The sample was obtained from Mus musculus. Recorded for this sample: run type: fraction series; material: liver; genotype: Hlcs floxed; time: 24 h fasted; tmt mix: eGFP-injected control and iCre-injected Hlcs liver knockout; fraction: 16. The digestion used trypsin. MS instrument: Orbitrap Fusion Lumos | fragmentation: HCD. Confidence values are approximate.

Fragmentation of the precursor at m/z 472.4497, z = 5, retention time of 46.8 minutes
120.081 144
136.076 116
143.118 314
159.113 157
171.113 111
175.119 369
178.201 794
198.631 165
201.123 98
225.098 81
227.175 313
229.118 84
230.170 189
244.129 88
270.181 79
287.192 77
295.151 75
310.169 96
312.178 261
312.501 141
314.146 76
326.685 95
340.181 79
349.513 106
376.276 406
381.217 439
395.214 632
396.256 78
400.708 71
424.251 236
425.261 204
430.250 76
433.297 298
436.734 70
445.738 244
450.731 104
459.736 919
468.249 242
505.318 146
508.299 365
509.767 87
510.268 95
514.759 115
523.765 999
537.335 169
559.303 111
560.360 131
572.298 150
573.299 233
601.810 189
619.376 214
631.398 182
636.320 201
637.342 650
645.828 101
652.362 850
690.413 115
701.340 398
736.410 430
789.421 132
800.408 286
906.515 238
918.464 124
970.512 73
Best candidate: (tmt)-GHLDHEQVGSVGLVEM(ox)LHR
Certainty: 0.99
Theoretical neutral mass: 2357.2113 Da; Matched intensity: 66%; Bond coverage: 16 of 18; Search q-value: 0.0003; Protein match: WD repeat domain phosphoinositide-interacting protein 4 (Wdr45, Q91VM3); Taxon: Mus musculus; Precursor neutral mass: 2357.212 Da; Order not fixed by the main ion series: S10-V11, G12-L13
What each peak is:
120.081 144 ?
136.076 116 ?
143.118 314 int(GL-CO)
159.113 157 ?
171.113 111 int(GL)
175.119 369 y1
178.201 794 ?
198.631 165 ?
201.123 98 int(LD-CO)
225.098 81 ?
227.175 313 ?
229.118 84 int(LD)
230.170 189 cleaved tag
244.129 88 int(VGS)
270.181 79 int(VGL)
287.192 77 b1
295.151 75 y2-NH3
310.169 96 ?
312.178 261 y2
312.501 141 ?
314.146 76 ?
326.685 95 b4²⁺
340.181 79 ?
349.513 106 b7³⁺
376.276 406 ?
381.217 439 ?
395.214 632 b5²⁺
396.256 78 a2
400.708 71 y6²⁺
424.251 236 b2
425.261 204 y3
430.250 76 ?
433.297 298 ?
436.734 70 ?
445.738 244 ?
450.731 104 b6-H2O²⁺
459.736 919 b6²⁺
468.249 242 ?
505.318 146 ?
508.299 365 y4-CH4SO
509.767 87 ?
510.268 95 ?
514.759 115 b7-H2O²⁺
523.765 999 b7²⁺
537.335 169 b3
559.303 111 ?
560.360 131 ?
572.298 150 y4
573.299 233 b8²⁺
601.810 189 b9²⁺
619.376 214 ?
631.398 182 ?
636.320 201 b10-H2O²⁺
637.342 650 y5-CH4SO
645.828 101 ?
652.362 850 b4
690.413 115 ?
701.340 398 y5
736.410 430 y6-CH4SO
789.421 132 b5
800.408 286 y6
906.515 238 y8-CH4SO
918.464 124 b6
970.512 73 y8